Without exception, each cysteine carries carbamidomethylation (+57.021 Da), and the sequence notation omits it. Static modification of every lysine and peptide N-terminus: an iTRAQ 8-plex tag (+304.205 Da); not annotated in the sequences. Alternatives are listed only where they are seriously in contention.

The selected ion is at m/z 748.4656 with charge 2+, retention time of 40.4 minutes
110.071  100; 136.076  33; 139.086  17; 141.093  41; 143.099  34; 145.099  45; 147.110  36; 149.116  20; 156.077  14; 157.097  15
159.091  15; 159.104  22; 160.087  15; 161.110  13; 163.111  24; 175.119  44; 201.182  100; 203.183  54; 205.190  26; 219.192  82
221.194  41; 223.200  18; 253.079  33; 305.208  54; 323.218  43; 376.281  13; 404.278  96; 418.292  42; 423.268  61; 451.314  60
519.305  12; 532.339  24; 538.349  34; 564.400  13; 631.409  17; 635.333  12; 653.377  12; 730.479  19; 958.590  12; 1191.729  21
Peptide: VQVVLDSK
Probability correct: 0.99
Molecular formula: C53[13C]14H118N16[15N]2O19
Monoisotopic mass: 1494.9231 Da
Intensity explained: 21%
Backbone bonds with an ion: 7 of 7
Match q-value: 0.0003
From protein: Transformer-2 protein (C7M84_017849, A0A3R7LVI2)
Protein's organism: Penaeus vannamei
Peak annotations:
376.281 a1
404.278 b1
451.314 y1
532.339 b2
538.349 y2
631.409 b3
653.377 y3
730.479 b4
958.590 b6

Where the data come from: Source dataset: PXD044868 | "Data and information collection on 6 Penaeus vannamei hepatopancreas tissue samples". The sample comes from Penaeus vannamei. The proteins underwent trypsin digestion. The mass spectrometer was Q Exactive HF.